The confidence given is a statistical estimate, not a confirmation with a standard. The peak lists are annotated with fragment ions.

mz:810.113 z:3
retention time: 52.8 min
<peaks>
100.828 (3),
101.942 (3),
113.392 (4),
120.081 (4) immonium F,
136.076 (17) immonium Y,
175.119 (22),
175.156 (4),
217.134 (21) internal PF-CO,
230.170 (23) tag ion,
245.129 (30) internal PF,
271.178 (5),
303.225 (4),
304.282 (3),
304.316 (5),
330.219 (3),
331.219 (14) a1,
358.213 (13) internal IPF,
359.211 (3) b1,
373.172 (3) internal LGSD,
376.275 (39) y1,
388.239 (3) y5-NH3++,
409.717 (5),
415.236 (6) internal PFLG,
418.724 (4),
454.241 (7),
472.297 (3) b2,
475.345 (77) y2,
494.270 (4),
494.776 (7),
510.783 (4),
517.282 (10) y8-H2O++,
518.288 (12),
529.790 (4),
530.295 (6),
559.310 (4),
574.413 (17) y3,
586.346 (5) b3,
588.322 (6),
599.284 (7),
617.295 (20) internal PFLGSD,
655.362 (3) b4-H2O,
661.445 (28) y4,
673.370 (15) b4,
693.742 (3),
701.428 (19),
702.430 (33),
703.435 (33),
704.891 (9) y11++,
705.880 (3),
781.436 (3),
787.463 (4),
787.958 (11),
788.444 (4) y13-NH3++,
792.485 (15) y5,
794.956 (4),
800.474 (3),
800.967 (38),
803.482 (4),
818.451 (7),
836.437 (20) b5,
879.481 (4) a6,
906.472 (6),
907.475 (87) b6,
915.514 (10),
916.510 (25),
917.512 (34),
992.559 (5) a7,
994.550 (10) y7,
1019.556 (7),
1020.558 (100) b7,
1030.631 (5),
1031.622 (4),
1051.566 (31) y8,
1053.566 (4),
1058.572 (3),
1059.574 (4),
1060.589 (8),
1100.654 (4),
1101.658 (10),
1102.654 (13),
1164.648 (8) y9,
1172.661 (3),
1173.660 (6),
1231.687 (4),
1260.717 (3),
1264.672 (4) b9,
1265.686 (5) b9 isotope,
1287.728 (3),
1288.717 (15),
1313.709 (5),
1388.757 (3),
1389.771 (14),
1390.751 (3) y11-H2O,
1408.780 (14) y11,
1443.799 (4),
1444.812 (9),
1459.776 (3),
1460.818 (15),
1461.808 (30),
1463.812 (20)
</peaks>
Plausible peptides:
  [TMT6plex]-ELNSYAIPFLGSDMSVVK[TMT6plex] - 0.99
Elemental formula: C105[13C]8H180N22[15N]2O32S
Backbone bonds with an ion: 15 of 17
Protein's organism: Rattus norvegicus
Measured neutral mass: 2427.317 Da
Order not fixed by the main ion series: P8-F9, S12-D13

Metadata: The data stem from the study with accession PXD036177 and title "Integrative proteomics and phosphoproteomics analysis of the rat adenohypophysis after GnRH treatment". Sample: Rattus norvegicus. Conditions of this sample: material: adenohypophysis; multiplexed conditions: negative control and GnRH (gonadorelin) treated. Digestion of the proteins employed trypsin. Acquired on Q Exactive HF with HCD.